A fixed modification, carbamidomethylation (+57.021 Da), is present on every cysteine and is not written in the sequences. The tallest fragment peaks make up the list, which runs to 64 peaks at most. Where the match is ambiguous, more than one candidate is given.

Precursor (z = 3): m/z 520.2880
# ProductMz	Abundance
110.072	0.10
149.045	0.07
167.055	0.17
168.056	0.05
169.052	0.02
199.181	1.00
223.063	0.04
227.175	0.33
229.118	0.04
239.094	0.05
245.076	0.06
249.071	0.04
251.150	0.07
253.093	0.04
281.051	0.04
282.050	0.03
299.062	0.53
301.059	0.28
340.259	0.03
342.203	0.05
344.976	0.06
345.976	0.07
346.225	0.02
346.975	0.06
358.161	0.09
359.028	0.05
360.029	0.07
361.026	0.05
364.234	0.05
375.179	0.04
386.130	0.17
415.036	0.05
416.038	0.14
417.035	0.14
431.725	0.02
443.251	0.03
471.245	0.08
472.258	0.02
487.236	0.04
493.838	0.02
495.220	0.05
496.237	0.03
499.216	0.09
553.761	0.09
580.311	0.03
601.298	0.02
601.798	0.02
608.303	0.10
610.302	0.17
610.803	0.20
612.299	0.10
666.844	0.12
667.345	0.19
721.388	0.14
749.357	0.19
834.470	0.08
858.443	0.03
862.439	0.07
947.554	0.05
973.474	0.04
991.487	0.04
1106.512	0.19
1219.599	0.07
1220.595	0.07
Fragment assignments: 249.071 y2 +DD | 386.130 y3 +H | 499.216 y4 +L | 612.299 y5 +L | 749.357 y6 +H | 375.179 y6++ | 862.439 y7 +I | 431.725 y7++ | 991.487 y8 +E | 1106.512 y9 +D | 553.761 y9++ | 1219.599 y10 +L | 610.302 y10++ | 666.844 y11++ +I | 227.175 b2 +LI | 340.259 b3 +I | 947.554 b8 | 973.474 y8-H2O | 487.236 y8-H2O++ | 601.298 y10-H2O++ | 199.181 a2 | 229.118 LD internal | 245.076 DE internal | 251.150 IH internal | 253.093 HD internal | 342.203 ILD internal | 358.161 LDE internal | 364.234 IHL internal | 471.245 ILDE internal | 495.220 DEIH internal | 110.072 H immonium | 601.798 y10-H2O++ isotope | 610.803 y10++ isotope | 667.345 y11++ isotope | 1220.595 y10 isotope
Call: LIILDEIHLLHDD [0.99]
Modifications: none
Molecular formula: C71H115N17O22
Error: +1.2 ppm
Matched intensity: 62%
Bonds covered: 10 of 12
Source protein: U5 small nuclear ribonucleoprotein 200 kDa helicase (SNRNP200, O75643)
Observed mass: 1557.842 Da
Order not shown by the fragments: none

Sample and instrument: This one is from Homo sapiens. Fragment ions were generated by HCD.